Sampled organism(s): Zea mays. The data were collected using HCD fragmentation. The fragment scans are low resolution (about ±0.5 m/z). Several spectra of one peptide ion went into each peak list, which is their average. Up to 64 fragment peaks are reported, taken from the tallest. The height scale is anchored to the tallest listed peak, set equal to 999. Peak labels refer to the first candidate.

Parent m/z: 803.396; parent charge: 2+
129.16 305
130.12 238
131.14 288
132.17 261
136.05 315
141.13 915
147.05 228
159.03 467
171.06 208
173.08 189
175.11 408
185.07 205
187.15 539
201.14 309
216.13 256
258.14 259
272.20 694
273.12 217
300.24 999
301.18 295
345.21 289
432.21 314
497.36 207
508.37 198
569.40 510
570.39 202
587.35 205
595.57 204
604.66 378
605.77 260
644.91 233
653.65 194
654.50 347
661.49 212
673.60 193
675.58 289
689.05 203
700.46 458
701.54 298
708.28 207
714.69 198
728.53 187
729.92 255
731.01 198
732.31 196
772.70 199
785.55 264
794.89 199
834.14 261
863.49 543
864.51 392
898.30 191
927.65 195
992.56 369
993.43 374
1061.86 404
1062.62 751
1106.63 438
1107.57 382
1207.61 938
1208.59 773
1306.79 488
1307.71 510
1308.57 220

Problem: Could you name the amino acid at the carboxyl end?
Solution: R, arginine.

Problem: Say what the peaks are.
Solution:
175.11,y1 +R
345.21,y3 +GI
569.40,y5 +HS
700.46,y6 +M
863.49,y7 +Y
992.56,y8 +E
1106.63,y9 +N
1207.61,y10 +T
604.66,y10++
1306.79,y11 +V
300.24,b2 +LW
644.91,y11-H2O++
272.20,a2
432.21,y4 or y7++
136.05,Y immonium
159.03,W immonium
570.39,y5 iso1
1107.57,y9 iso1
1208.59,y10 iso1

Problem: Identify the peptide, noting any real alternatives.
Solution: LWVTNEYMHSGIR (99%)

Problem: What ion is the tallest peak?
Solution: m/z 300.24 = b2; the first 2 residues (LW), charge 1+.

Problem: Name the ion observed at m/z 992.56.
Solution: Assignment for m/z 992.56: y8, i.e. the last 8 residues (EYMHSGIR), charge 1+.

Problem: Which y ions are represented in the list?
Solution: y1, y3, y5, y6, y7, y8, y9, y10 and y11.